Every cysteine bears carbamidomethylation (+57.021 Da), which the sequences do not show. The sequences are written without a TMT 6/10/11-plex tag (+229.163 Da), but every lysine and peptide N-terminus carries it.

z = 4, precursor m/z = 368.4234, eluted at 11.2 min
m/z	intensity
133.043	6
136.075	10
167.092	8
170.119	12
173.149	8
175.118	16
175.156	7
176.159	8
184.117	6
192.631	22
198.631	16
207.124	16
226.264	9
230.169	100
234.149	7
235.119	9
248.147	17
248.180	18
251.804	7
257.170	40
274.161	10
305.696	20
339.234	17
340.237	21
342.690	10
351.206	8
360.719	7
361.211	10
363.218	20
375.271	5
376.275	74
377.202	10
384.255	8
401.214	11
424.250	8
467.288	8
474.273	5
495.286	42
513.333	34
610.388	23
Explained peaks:
133.043 → C(cam) immonium
136.075 → Y immonium
175.118 → y1
230.169 → tag ion
401.214 → y3
424.250 → b2
Peptide matches:
- GHYGHECPER	90%
Formula: C59[13C]4H92N19[15N]O19S | Calculated monoisotopic mass: 1469.6673 Da | Mass error: -1.9 ppm | Explained intensity: 22% | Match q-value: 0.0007 | Precursor neutral mass: 1469.664 Da

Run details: Sample from Homo sapiens. Experimental condition: strain: SaOS-2; material: osteosarcoma cells; tmt mix: MST4 overexpression and empty vector control, three replicates each. Peptides were generated by digestion with trypsin. The instrument in this experiment was Orbitrap Fusion; ions were fragmented by HCD.